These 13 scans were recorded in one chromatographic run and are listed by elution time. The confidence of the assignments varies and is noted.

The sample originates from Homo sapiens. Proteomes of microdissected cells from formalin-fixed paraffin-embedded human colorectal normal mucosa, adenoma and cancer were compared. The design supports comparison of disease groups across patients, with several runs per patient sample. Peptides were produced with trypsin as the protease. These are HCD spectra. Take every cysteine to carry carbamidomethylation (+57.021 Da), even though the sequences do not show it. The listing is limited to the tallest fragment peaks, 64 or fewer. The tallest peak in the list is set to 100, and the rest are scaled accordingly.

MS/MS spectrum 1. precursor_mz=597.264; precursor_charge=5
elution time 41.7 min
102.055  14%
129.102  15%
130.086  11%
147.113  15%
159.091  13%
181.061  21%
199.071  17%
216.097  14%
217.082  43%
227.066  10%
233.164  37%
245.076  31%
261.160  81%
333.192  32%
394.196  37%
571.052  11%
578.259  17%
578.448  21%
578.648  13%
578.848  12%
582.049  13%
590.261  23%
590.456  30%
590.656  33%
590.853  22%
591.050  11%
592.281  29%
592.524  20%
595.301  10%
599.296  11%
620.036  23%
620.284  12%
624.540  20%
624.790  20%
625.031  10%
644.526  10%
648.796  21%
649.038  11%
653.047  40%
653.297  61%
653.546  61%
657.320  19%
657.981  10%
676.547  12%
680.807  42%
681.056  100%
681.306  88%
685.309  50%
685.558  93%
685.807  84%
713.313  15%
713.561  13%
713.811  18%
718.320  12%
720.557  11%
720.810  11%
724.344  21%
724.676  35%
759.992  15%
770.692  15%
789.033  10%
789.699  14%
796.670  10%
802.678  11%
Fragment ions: [(147.113, "y1"), (333.192, "y2"), (595.301, "y10++"), (599.296, "y15+++"), (657.320, "y17+++"), (724.344, "y19+++"), (789.033, "y21+++"), (245.076, "b2"), (129.102, "y1-H2O"), (130.086, "y1-NH3"), (227.066, "b2-H2O"), (217.082, "a2"), (102.055, "imm. E"), (159.091, "imm. W"), (724.676, "y19+++ 13C")]
Best match: N(+0.98)EEDEGHSNSSPRHSEAATAQREEWK (prob. 80%); else NEEDEGHSN(+0.98)SSPRHSEAATAQREEWK (prob. 5%)
The site of the modification is ambiguous.

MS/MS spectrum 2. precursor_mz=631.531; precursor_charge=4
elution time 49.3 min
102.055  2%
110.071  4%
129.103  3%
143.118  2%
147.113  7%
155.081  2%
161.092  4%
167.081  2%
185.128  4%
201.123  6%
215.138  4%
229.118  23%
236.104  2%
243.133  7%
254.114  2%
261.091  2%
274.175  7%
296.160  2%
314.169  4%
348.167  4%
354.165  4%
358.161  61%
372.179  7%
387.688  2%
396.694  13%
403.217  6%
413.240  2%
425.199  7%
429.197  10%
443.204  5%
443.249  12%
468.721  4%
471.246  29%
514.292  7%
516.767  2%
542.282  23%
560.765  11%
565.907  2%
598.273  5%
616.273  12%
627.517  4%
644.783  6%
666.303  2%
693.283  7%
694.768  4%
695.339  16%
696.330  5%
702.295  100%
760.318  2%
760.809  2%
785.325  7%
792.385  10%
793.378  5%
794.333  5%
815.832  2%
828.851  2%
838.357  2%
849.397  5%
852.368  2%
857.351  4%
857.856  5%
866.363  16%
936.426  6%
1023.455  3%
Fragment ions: [(147.113, "y1"), (598.273, "y5"), (695.339, "y6"), (348.167, "y6++"), (792.385, "y7"), (396.694, "y7++"), (849.397, "y8"), (425.199, "y8++"), (936.426, "y9"), (468.721, "y9++"), (1023.455, "y10"), (560.765, "y11++"), (616.273, "b10++"), (644.783, "b11++"), (702.295, "b12++"), (794.333, "b14++"), (866.363, "b16++"), (129.103, "y1-H2O"), (760.318, "y15-NH3++"), (693.283, "b12-H2O++"), (785.325, "b14-H2O++"), (828.851, "b15-H2O++"), (857.351, "b16-H2O++"), (857.856, "b16-NH3++"), (155.081, "GP internal"), (261.091, "ME internal"), (102.055, "imm. E"), (110.071, "imm. H")]
Best match: RVRMEEEGEDGDPSSGPPGPCHK (prob. 90%)
Order not fixed by the main ion series: R1-D10, G19-H22

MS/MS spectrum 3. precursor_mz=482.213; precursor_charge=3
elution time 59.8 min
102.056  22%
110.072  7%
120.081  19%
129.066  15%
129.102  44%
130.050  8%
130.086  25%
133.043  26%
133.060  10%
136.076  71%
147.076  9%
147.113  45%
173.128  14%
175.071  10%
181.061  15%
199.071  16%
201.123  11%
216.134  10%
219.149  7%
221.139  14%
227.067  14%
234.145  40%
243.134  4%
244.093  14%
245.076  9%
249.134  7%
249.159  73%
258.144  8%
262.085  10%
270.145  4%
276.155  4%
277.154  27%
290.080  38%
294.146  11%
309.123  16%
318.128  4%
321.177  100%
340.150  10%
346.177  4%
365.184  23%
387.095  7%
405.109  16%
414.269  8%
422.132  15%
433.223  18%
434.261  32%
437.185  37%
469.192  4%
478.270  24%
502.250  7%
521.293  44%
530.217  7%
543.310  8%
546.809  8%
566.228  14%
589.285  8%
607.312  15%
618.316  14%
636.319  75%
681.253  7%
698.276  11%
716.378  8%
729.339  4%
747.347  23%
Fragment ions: [(147.113, "y1"), (234.145, "y2"), (321.177, "y3"), (434.261, "y4"), (521.293, "y5"), (636.319, "y6"), (277.154, "b2"), (437.185, "b3"), (566.228, "b4"), (681.253, "b5"), (129.102, "y1-H2O"), (130.086, "y1-NH3"), (216.134, "y2-H2O"), (747.347, "y7-NH3"), (249.159, "a2"), (147.076, "SS-CO internal"), (173.128, "SI-CO internal"), (175.071, "SS internal"), (201.123, "SI internal"), (227.067, "EN(+0.98)-H2O internal"), (244.093, "N(+0.98)Q internal"), (245.076, "EN(+0.98) internal"), (262.085, "CE-CO internal"), (290.080, "CE internal"), (387.095, "CEN(+0.98)-H2O internal"), (405.109, "CEN(+0.98) internal"), (102.056, "imm. E"), (133.043, "imm. C(cam)"), (136.076, "imm. Y")]
Best match: YICEN(+0.98)QDSISSK (prob. 90%); else YICENQ(+0.98)DSISSK (prob. 5%)
The site of the modification is ambiguous.
Order not fixed by the main ion series: Y1-I2

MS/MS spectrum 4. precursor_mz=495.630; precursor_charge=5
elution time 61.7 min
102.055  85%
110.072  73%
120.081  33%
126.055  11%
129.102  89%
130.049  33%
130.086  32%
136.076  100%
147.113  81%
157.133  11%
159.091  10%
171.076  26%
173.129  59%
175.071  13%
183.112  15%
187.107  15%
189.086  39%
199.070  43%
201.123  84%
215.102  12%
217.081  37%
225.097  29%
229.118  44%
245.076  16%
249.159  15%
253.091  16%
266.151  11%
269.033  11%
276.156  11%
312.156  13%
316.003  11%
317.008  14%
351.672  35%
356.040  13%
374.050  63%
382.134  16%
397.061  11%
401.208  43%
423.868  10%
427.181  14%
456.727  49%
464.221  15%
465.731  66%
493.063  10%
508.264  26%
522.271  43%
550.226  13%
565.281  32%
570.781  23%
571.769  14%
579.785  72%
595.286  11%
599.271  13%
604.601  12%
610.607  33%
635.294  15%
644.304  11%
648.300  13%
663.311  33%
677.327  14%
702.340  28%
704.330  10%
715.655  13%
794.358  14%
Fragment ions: [(147.113, "y1"), (565.281, "y5"), (702.340, "y6"), (351.672, "y6++"), (401.208, "y7++"), (465.731, "y8++"), (522.271, "y9++"), (579.785, "y10++"), (644.304, "y11++"), (610.607, "y17+++"), (648.300, "y18+++"), (715.655, "y20+++"), (217.081, "b2"), (129.102, "y1-H2O"), (130.086, "y1-NH3"), (456.727, "y8-H2O++"), (570.781, "y10-H2O++"), (635.294, "y11-H2O++"), (794.358, "y15-H2O++"), (199.070, "b2-H2O"), (312.156, "b3-H2O"), (427.181, "b4-H2O"), (102.055, "a1"), (189.086, "a2"), (173.129, "SL-CO internal"), (175.071, "SS internal"), (183.112, "SL-H2O internal"), (201.123, "SL internal"), (225.097, "SH internal"), (229.118, "LD internal"), (245.076, "ED internal"), (110.072, "imm. H")]
Best match: ESLDSISHSSGSEDIEVHHSGHK (prob. 99%)
Order not fixed by the main ion series: E1-S2, D4-S5, S7-S12, H19-H22

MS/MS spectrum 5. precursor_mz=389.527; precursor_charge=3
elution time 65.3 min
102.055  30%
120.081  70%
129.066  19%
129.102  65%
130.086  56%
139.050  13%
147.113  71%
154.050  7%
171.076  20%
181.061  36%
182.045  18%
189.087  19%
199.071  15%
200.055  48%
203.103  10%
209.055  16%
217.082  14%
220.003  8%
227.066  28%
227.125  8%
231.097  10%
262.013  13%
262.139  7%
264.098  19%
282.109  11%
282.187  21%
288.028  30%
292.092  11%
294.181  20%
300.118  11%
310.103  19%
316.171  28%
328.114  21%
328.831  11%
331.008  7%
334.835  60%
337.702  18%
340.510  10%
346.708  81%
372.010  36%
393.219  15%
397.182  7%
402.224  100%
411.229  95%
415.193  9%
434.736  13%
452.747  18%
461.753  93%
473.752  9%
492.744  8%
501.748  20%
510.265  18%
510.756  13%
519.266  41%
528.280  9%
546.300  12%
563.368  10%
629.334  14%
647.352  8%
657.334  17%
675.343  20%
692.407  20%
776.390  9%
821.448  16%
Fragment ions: [(147.113, "y1"), (294.181, "y2"), (563.368, "y4"), (282.187, "y4++"), (692.407, "y5"), (346.708, "y5++"), (821.448, "y6"), (411.229, "y6++"), (461.753, "y7++"), (519.266, "y8++"), (129.102, "y1-H2O"), (130.086, "y1-NH3"), (337.702, "y5-H2O++"), (402.224, "y6-H2O++"), (452.747, "y7-H2O++"), (510.265, "y8-H2O++"), (510.756, "y8-NH3++"), (227.066, "b2-H2O"), (328.114, "b3-H2O"), (102.055, "a1"), (217.082, "a2"), (203.103, "TE-CO internal"), (231.097, "TE internal"), (397.182, "EER-H2O internal"), (415.193, "EER internal"), (528.280, "EERL internal"), (546.300, "ERLF internal"), (120.081, "imm. F")]
Best match: EN(+0.98)TEERLFK (prob. 99%)
Order not fixed by the main ion series: R6-L7

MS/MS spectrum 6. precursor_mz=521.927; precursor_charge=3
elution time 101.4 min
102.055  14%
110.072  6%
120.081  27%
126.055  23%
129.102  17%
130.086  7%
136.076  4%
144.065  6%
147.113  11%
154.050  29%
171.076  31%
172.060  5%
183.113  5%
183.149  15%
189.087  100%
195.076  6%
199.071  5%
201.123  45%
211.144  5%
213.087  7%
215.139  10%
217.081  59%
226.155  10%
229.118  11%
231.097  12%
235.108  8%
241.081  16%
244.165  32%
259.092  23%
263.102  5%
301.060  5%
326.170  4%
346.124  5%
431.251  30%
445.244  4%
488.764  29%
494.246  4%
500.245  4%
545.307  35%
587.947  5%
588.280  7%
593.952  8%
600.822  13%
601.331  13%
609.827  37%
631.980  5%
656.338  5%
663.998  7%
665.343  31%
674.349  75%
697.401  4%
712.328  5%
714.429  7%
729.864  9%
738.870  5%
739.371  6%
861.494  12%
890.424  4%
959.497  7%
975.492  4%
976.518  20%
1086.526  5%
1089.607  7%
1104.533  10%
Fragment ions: [(147.113, "y1"), (244.165, "y2"), (445.244, "y4"), (714.429, "y6"), (861.494, "y7"), (431.251, "y7++"), (976.518, "y8"), (488.764, "y8++"), (1089.607, "y9"), (545.307, "y9++"), (609.827, "y10++"), (674.349, "y11++"), (738.870, "y12++"), (217.081, "b2"), (346.124, "b3"), (129.102, "y1-H2O"), (130.086, "y1-NH3"), (226.155, "y2-H2O"), (697.401, "y6-NH3"), (959.497, "y8-NH3"), (600.822, "y10-H2O++"), (665.343, "y11-H2O++"), (729.864, "y12-H2O++"), (199.071, "b2-H2O"), (189.087, "a2"), (201.123, "ID-CO internal"), (229.118, "ID internal"), (231.097, "EE-CO internal"), (235.108, "DF-CO internal"), (241.081, "EE-H2O internal"), (259.092, "EE internal"), (263.102, "DF internal"), (102.055, "imm. E"), (120.081, "imm. F"), (739.371, "y12++ 13C")]
Best match: SEEEIDFLRSNPK (prob. 99%)
Order not fixed by the main ion series: L8-R9, S10-N11

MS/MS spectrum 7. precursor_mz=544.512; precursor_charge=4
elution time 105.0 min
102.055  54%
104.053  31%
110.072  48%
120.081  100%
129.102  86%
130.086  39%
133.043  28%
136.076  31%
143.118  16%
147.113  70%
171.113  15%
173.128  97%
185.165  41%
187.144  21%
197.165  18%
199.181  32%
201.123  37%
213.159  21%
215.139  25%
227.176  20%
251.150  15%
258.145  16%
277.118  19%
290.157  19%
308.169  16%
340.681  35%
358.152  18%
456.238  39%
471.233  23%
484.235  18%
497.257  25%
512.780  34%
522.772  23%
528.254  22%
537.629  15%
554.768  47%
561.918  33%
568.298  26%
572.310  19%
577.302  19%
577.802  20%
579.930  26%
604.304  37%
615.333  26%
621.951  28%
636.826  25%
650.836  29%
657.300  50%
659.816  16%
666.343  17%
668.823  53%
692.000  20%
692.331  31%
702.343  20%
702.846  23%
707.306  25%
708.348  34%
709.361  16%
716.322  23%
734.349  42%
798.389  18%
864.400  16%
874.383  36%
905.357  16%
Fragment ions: [(147.113, "y1"), (497.257, "y8++"), (554.768, "y9++"), (604.304, "y10++"), (668.823, "y11++"), (734.349, "y12++"), (621.951, "y15+++"), (692.000, "y17+++"), (708.348, "b6"), (129.102, "y1-H2O"), (130.086, "y1-NH3"), (258.145, "y2-H2O"), (522.772, "y9-CH4SO++"), (636.826, "y11-CH4SO++"), (659.816, "y11-H2O++"), (702.343, "y12-CH4SO++"), (171.113, "a2"), (102.055, "imm. E"), (104.053, "imm. M"), (110.072, "imm. H"), (133.043, "imm. C(cam)"), (692.331, "y17+++ 13C"), (702.846, "y12-CH4SO++ 13C")]
Best match: TPLHCVMEVDTERAM(+15.99)LEK (prob. 90%)
Order not fixed by the main ion series: P2-L3, H4-V6, T11-E17

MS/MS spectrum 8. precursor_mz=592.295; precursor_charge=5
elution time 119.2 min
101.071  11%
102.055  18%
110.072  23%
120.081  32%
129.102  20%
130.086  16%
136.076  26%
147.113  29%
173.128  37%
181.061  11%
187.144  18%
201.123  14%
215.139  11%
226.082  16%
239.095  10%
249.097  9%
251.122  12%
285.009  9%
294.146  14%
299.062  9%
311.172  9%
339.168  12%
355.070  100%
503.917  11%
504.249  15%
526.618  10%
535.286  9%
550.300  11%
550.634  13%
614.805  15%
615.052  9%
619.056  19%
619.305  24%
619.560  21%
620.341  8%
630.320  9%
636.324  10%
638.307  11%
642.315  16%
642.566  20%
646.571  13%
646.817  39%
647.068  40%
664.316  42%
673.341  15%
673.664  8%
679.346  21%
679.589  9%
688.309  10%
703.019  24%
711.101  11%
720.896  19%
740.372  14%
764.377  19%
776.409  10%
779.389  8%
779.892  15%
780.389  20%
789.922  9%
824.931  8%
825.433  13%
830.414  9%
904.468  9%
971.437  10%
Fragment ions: [(147.113, "y1"), (720.896, "y11++"), (526.618, "y12+++"), (824.931, "y13++"), (550.300, "y13+++"), (636.324, "y15+++"), (679.346, "y16+++"), (703.019, "y17+++"), (779.389, "y19+++"), (129.102, "y1-H2O"), (130.086, "y1-NH3"), (226.082, "b2-H2O"), (339.168, "b3-H2O"), (102.055, "a1"), (101.071, "imm. Q"), (110.072, "imm. H"), (136.076, "imm. Y"), (550.634, "y13+++ 13C"), (825.433, "y13++ 13C")]
Best match: ENLQHTQAEEEAHLLTQQRLYYDK (prob. 90%)
Order not fixed by the main ion series: E1-H5, T6-Q7, L14-D23

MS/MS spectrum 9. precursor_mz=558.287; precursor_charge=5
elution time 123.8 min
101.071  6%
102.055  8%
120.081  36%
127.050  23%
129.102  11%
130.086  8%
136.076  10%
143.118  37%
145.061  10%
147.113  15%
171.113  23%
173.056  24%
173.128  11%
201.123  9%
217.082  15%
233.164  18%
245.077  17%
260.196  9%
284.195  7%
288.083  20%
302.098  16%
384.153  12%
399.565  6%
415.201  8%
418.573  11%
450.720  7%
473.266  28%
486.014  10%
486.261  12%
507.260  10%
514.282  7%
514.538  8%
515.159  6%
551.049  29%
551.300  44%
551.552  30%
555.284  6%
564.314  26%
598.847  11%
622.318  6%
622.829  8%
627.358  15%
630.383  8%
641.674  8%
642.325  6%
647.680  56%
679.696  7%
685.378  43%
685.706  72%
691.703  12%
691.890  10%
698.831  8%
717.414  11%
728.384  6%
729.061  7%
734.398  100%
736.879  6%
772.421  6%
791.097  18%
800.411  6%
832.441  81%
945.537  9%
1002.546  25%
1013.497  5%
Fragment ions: [(147.113, "y1"), (598.847, "y12++"), (399.565, "y12+++"), (627.358, "y13++"), (418.573, "y13+++"), (647.680, "y19+++"), (685.378, "y20+++"), (734.398, "y21+++"), (791.097, "y23+++"), (173.056, "b2"), (288.083, "b3"), (129.102, "y1-H2O"), (130.086, "y1-NH3"), (145.061, "a2"), (302.098, "DEG internal"), (102.055, "imm. E"), (120.081, "imm. F")]
Best match: GDDEGIFISRVSEEGPAARAGVRVGDK (prob. 90%)
Order not fixed by the main ion series: G1-D2, G5-I6, S9-E14, P16-D26

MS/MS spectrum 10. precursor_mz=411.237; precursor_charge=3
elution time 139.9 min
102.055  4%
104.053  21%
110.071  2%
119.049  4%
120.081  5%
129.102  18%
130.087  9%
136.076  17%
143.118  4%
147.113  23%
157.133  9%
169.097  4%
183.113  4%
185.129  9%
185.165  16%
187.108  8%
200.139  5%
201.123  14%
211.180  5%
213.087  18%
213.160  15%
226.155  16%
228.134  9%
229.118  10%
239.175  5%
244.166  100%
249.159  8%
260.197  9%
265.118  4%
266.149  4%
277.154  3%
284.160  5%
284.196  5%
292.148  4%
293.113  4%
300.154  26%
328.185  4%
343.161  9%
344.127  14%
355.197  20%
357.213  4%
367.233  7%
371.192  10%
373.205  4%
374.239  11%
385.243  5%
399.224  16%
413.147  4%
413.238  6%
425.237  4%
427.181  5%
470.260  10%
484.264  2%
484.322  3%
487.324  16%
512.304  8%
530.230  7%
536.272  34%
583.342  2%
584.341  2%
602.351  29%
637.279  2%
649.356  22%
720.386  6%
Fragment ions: [(147.113, "y1"), (244.166, "y2"), (373.205, "y3"), (187.108, "y3++"), (536.272, "y4"), (649.356, "y5"), (720.386, "y6"), (213.160, "b2"), (284.196, "b3"), (399.224, "b4"), (512.304, "b5"), (583.342, "b6"), (129.102, "y1-H2O"), (130.087, "y1-NH3"), (226.155, "y2-H2O"), (355.197, "y3-H2O"), (185.165, "a2"), (157.133, "LA-CO internal"), (185.129, "LA internal"), (201.123, "DL-CO internal"), (229.118, "DL internal"), (249.159, "IY-CO internal"), (265.118, "YE-CO internal"), (277.154, "IY internal"), (293.113, "YE internal"), (300.154, "LAD internal"), (371.192, "ADLA internal"), (413.238, "LADL internal"), (102.055, "imm. E"), (136.076, "imm. Y")]
Best match: VLADLAIYEPK (prob. 99%)
Order not fixed by the main ion series: V1-L2

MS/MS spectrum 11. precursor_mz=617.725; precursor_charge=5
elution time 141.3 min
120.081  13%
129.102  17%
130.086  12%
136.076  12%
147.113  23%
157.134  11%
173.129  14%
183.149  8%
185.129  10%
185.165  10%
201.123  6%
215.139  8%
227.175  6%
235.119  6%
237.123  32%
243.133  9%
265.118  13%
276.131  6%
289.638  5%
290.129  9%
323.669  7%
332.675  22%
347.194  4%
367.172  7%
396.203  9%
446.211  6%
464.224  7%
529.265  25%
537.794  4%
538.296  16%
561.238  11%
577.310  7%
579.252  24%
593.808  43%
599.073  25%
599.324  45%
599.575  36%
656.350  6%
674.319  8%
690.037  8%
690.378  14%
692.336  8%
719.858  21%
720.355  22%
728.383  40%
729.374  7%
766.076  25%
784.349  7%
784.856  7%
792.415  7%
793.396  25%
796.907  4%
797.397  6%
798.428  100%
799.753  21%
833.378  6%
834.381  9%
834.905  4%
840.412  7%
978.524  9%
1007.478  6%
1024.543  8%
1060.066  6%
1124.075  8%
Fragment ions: [(147.113, "y1"), (347.194, "y3"), (593.808, "y10++"), (396.203, "y10+++"), (656.350, "y17+++"), (690.037, "y18+++"), (728.383, "y19+++"), (766.076, "y20+++"), (798.428, "y21+++"), (579.252, "b5"), (290.129, "b5++"), (692.336, "b6"), (129.102, "y1-H2O"), (130.086, "y1-NH3"), (561.238, "b5-H2O"), (674.319, "b6-H2O"), (367.172, "HQT internal"), (464.224, "PHQT internal"), (577.310, "PHQTL internal"), (690.378, "y18+++ 13C")]
Best match: DPHQTLPLDTPRDISLVPTRQEVEAEK (prob. 90%)
Order not fixed by the main ion series: D1-T5, P11-V17, P18-E24, A25-E26

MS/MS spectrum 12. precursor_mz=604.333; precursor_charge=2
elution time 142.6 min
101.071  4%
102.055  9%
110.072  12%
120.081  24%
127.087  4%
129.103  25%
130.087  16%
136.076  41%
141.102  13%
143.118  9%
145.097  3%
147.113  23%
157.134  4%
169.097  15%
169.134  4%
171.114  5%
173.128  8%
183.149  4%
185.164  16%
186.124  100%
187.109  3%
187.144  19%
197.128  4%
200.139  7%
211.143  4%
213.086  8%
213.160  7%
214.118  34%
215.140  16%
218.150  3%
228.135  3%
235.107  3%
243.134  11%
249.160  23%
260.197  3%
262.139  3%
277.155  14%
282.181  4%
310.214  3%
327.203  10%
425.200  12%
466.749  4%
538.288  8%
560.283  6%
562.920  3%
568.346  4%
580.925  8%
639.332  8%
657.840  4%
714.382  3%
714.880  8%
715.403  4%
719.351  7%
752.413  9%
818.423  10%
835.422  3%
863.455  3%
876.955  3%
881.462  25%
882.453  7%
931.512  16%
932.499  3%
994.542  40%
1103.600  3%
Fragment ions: [(147.113, "y1"), (262.139, "y2"), (425.200, "y3"), (538.288, "y4"), (639.332, "y5"), (752.413, "y6"), (881.462, "y7"), (994.542, "y8"), (214.118, "b2"), (327.203, "b3"), (129.103, "y1-H2O"), (130.087, "y1-NH3"), (863.455, "y7-H2O"), (186.124, "a2"), (185.164, "VL-CO internal"), (187.144, "LT-CO internal"), (197.128, "LT-H2O internal"), (213.160, "VL internal"), (215.140, "LT internal"), (243.134, "LE internal"), (249.160, "LY-CO internal"), (277.155, "LY internal"), (102.055, "imm. E"), (136.076, "imm. Y")]
Best match: NVLELTLYDK (prob. 99%)
Order not fixed by the main ion series: N1-V2

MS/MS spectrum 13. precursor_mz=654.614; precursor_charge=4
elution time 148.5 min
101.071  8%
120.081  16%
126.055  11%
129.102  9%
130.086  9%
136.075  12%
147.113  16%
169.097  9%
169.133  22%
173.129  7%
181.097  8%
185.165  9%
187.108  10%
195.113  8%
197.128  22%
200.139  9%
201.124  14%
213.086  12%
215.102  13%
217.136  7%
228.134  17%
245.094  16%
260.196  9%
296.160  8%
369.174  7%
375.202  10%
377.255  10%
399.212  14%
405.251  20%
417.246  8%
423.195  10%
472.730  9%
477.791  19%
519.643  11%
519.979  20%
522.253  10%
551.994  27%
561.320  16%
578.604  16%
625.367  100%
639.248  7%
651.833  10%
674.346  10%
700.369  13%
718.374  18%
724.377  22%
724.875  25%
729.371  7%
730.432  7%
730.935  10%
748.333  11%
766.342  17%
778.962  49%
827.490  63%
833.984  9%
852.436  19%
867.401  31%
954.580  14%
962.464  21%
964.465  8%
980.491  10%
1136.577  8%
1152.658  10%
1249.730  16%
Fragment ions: [(147.113, "y1"), (954.580, "y8"), (477.791, "y8++"), (1249.730, "y11"), (625.367, "y11++"), (417.246, "y11+++"), (730.432, "y13++"), (778.962, "y14++"), (519.643, "y14+++"), (827.490, "y15++"), (551.994, "y15+++"), (197.128, "b2"), (718.374, "b7"), (962.464, "b9"), (129.102, "y1-H2O"), (130.086, "y1-NH3"), (700.369, "b7-H2O"), (169.133, "a2"), (195.113, "PP internal"), (200.139, "QV-CO internal"), (213.086, "PD internal"), (228.134, "QV internal"), (245.094, "PM(+15.99) internal"), (296.160, "PPT internal"), (405.251, "PPPL internal"), (522.253, "PPPET internal"), (101.071, "imm. Q"), (519.979, "y14+++ 13C"), (730.935, "y13++ 13C")]
Best match: VPPPPETPM(+15.99)PPPLPPTPDQVIVRK (prob. 90%)
Order not fixed by the main ion series: V1-P2, P3-T7, P8-M9, P12-L13, P14-T16, P17-R23